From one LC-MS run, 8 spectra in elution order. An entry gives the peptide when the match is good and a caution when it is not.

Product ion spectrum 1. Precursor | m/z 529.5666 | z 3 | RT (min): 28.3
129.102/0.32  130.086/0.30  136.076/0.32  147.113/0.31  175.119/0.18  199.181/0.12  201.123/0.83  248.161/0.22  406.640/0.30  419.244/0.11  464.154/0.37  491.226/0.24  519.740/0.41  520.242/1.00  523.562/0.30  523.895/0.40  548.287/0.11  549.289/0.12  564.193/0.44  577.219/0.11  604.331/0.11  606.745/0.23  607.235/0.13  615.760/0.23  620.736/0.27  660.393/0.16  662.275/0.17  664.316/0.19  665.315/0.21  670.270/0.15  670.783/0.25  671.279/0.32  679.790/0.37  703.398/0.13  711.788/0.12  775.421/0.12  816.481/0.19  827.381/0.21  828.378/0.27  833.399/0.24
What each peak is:
y1 +K: 147.113
y2 +T: 248.161
y6: 660.393
y7 +D: 775.421
y11++: 615.760
y12++ +Q: 679.790
y13+++ +I: 491.226
y1-H2O: 129.102
y1-NH3: 130.086
y12-H2O++: 670.783
y12-NH3++: 671.279
a2: 201.123
p-H2O+++: 523.562
p-NH3+++: 523.895
Ranking:
  DIQSQSDDEALVTK and a calcium ion in place of two protons (+37.947 Da), position not fixed by the fragments (0.40)
  something else (0.60)

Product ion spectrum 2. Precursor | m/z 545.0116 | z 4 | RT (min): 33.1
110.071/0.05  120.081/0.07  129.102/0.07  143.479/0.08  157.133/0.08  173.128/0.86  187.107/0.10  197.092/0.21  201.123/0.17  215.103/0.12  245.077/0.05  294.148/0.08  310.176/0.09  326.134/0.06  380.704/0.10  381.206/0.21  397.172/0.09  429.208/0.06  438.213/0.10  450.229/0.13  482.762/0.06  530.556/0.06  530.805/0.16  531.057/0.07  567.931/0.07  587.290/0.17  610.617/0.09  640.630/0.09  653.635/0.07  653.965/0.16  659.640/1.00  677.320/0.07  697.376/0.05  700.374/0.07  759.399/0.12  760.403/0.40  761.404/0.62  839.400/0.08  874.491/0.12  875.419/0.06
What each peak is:
y4: 450.229
y5 +H: 587.290
y5++: 294.148
y6 +I: 700.374
y14+++: 567.931
y15+++ +Q: 610.617
y16+++ +F: 659.640
b2 +TV: 201.123
a2: 173.128
internal DE: 245.077
imm H: 110.071
imm F: 120.081
Ranking:
  TVFQSRD(cam)DINDEIHTSSR (0.10)
  TVFQSRDD(cam)INDEIHTSSR (0.10)
  TVFQSRDDIND(cam)EIHTSSR (0.10)
  TVFQSRDDINDE(cam)IHTSSR (0.10)
  something else (0.60)
Localization is not certain.

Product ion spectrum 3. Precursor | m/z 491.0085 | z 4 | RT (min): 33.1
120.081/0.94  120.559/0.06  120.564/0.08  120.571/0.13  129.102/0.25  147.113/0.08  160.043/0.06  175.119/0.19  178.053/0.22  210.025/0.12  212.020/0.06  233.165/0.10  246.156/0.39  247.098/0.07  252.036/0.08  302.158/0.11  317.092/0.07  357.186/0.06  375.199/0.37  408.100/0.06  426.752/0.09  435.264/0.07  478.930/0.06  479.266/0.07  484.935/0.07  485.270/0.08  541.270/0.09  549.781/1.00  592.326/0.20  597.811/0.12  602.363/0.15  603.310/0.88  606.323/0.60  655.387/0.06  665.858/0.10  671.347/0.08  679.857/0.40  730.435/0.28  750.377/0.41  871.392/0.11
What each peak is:
y1 +R: 175.119
y2 +A: 246.156
y3 +E: 375.199
y5 +ID: 603.310
y5++: 302.158
y6 +F: 750.377
b5: 655.387
b9++: 549.781
b10++ +L: 606.323
b11++ +F: 679.857
y3-H2O: 357.186
b9-NH3++: 541.270
b10-NH3++: 597.811
b11-NH3++: 671.347
a1: 129.102
imm F: 120.081
Ranking:
  (cam)-VKNQKAEQDLFIDEAR (0.20)
  VKNQK(cam)AEQDLFIDEAR (0.10)
  VK(cam)NQKAEQDLFIDEAR (0.10)
  something else (0.60)
Localization is not certain.

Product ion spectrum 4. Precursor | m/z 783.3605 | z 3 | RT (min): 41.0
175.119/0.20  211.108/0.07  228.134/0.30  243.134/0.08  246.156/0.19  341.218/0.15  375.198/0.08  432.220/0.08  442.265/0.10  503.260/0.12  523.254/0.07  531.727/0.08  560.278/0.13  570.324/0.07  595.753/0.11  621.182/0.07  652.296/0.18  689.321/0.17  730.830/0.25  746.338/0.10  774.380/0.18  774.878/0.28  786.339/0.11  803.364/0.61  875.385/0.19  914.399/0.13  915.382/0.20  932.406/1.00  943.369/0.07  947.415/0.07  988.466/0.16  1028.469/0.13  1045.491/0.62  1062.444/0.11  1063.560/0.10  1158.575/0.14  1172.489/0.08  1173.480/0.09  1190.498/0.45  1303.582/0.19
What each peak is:
y1 +R: 175.119
y2 +A: 246.156
y3 +E(cam): 432.220
y4 +Q: 560.278
y5 +E: 689.321
y6 +N: 803.364
y7 +E: 932.406
y8 +L: 1045.491
y8++: 523.254
y9 +L: 1158.575
b2 +VQ: 228.134
b3 +L: 341.218
b4 +T: 442.265
b5 +Q: 570.324
b8 +M(ox)DD: 947.415
b9 +D: 1062.444
b10 +Q: 1190.498
b11 +L: 1303.582
y6-NH3: 786.339
y7-H2O: 914.399
y7-NH3: 915.382
y8-NH3: 1028.469
b2-NH3: 211.108
b10-H2O: 1172.489
b10-NH3: 1173.480
internal LE: 243.134
Ranking:
  VQLTQM(ox)DDDQLLENEQE(cam)AR (0.50)
  VQLTQM(ox)DDDQLLENE(cam)QEAR (0.25)
  something else (0.25)
Localization is not certain.

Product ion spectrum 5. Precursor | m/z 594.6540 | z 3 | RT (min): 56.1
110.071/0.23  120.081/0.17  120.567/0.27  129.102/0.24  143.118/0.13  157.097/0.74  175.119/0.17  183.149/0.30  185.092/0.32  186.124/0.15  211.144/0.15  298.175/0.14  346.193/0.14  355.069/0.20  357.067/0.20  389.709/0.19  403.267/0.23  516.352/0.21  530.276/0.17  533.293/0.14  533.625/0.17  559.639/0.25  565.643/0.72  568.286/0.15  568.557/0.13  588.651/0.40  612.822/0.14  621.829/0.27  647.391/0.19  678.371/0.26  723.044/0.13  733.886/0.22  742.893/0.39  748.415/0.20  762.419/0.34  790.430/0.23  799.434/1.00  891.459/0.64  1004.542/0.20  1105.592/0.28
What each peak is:
y3 +K(cam)AK: 403.267
y4 +I: 516.352
y5 +M: 647.391
y6 +D: 762.419
y7 +E: 891.459
y8 +I: 1004.542
y9 +T: 1105.592
y10++ +H: 621.829
y11++ +I: 678.371
y12++ +E: 742.893
y13++ +L: 799.434
y13+++: 533.293
y14+++ +P: 565.643
b2 +SP: 185.092
b3 +L: 298.175
b7++: 389.709
b10++ +IED: 568.286
y1-H2O: 129.102
y10-H2O++: 612.822
y12-H2O++: 733.886
y13-H2O++: 790.430
a2: 157.097
p-H2O+++: 588.651
internal PL-CO: 183.149
internal PL: 211.144
imm H: 110.071
y13+++ isotope: 533.625
Ranking:
  SPLEIHTIEDMIK(cam)AK (0.70)
  SPLEIHTIEDMIKAK(cam) (0.05)
  something else (0.25)
Localization is not certain.

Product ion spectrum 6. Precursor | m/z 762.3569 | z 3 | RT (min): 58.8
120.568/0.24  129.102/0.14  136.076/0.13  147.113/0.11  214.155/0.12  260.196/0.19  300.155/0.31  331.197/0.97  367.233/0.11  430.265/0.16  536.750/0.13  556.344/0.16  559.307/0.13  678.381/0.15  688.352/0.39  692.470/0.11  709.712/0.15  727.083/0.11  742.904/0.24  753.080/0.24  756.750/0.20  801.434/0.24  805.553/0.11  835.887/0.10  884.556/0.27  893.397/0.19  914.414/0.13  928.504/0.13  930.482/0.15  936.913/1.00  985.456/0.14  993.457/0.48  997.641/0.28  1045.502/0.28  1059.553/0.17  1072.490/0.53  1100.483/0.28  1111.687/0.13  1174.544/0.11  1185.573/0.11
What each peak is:
y1 +K: 147.113
y2 +L: 260.196
y8: 914.414
y9 +A: 985.456
y10 +S: 1072.490
y10++: 536.750
y11 +I: 1185.573
y16++: 893.397
y17++ +S: 936.913
y18++ +L: 993.457
b3 +ADL: 300.155
b10: 1100.483
y1-H2O: 129.102
imm Y: 136.076
Ranking:
  ADLLSDVSNYISADDTAHDLK plus a sodium ion in place of a proton (+21.982 Da), site not determined (0.40)
  something else (0.60)

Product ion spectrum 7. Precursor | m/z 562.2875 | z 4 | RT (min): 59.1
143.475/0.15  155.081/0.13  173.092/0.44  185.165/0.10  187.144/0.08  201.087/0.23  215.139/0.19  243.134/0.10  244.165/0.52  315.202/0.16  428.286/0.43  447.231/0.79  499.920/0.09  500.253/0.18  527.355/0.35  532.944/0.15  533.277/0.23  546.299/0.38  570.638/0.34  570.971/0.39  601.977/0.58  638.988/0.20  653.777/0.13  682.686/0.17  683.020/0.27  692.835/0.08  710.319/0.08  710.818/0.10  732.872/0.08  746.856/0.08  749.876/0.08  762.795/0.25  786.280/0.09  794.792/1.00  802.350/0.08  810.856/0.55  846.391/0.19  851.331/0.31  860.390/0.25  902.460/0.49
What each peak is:
y2 +PK: 244.165
y3 +A: 315.202
y4 +I: 428.286
y5 +V: 527.355
y14++: 732.872
y17++ +PEI: 902.460
b2 +AE: 201.087
a2: 173.092
Ranking:
  AEIEPEIDLSNGLSNVVIAPK with a potassium ion in place of a proton (+37.956 Da); the site is not settled (0.40)
  something else (0.60)

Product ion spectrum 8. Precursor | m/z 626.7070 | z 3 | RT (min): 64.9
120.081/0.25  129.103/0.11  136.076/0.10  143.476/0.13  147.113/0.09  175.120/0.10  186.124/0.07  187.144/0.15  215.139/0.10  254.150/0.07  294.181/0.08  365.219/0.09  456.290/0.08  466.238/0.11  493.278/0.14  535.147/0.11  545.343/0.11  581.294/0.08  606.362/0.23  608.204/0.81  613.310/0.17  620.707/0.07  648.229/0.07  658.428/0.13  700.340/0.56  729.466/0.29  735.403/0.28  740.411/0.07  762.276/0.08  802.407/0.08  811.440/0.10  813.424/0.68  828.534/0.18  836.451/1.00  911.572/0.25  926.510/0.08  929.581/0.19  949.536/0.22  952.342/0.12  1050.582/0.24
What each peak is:
y1 +K: 147.113
y2 +F: 294.181
y3 +A: 365.219
y4 +Q: 493.278
y5 +I: 606.362
y6 +E: 735.403
y7 +T: 836.451
y8 +I: 949.536
y9 +T: 1050.582
b4: 545.343
b5 +I: 658.428
b6 +A: 729.466
b7 +V: 828.534
b8 +T: 929.581
y1-H2O: 129.103
b8-H2O: 911.572
b8-H2O++: 456.290
p-H2O+++: 620.707
internal TI-CO: 187.144
internal TI: 215.139
imm F: 120.081
Ranking:
  VFK(cam)LIAVTITEIQAFK (0.45)
  (cam)-VFKLIAVTITEIQAFK (0.25)
  something else (0.30)
Localization is not certain.

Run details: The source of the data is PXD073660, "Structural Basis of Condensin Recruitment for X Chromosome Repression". Taxon: Caenorhabditis elegans. Enzyme: trypsin. The instrument in this experiment was Orbitrap Ascend.